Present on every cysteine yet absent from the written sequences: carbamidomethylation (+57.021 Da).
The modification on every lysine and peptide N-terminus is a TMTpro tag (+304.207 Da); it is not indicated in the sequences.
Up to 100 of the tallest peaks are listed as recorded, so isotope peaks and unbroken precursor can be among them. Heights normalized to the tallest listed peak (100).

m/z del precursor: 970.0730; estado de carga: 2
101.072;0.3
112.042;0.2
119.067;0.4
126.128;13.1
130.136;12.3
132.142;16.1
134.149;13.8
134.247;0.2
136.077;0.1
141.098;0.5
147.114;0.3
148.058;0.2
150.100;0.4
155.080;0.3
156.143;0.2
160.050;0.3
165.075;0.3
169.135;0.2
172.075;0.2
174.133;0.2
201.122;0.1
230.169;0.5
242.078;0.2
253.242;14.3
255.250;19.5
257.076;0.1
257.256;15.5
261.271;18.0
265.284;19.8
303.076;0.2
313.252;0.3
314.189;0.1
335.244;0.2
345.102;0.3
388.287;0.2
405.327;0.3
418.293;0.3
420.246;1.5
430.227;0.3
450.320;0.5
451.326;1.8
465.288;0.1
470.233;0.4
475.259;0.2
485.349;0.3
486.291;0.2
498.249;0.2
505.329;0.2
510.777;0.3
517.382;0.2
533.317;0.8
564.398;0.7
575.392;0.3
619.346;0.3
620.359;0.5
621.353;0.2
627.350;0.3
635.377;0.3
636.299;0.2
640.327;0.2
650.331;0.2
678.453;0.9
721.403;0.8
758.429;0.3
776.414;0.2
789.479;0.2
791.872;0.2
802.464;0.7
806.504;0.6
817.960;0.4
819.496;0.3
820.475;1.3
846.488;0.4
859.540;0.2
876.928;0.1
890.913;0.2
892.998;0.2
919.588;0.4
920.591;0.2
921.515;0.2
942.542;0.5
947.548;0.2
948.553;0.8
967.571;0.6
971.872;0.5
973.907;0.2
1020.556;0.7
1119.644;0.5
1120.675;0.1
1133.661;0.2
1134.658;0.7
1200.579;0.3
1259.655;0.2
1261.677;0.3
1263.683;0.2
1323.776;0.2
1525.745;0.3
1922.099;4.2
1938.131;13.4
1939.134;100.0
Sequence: DLSTVEALQNLK
Confidence in the match: 90%
Modified residues: only the fixed ones
Error: +1.6 ppm
Cleavages seen: 10 of 11
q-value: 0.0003
Residues the ladder does not order: E6-A7
Fragment assignments:
101.072: imm(Q)
126.128: reporter
130.136: reporter
132.142: reporter
134.149: reporter
420.246: b1
451.326: y1
505.329: a2
533.317: b2
564.398: y2
620.359: b3
678.453: y3
721.403: b4
789.479: y4-NH3
802.464: b5-H2O
806.504: y4
820.475: b5
919.588: y5
920.591: y5 13C
1020.556: b7
1261.677: b9
1939.134: precursor

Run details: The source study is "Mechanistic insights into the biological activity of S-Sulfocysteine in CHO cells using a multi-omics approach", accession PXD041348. Species: Cricetulus griseus. Experimental condition: run type: fraction series; strain: CHO-K1 GS; material: cells; extract: tryptic peptides, high pH reversed-phase fraction; fraction: fraction 3. Cleavage enzyme: trypsin. These spectra were measured on timsTOF Pro.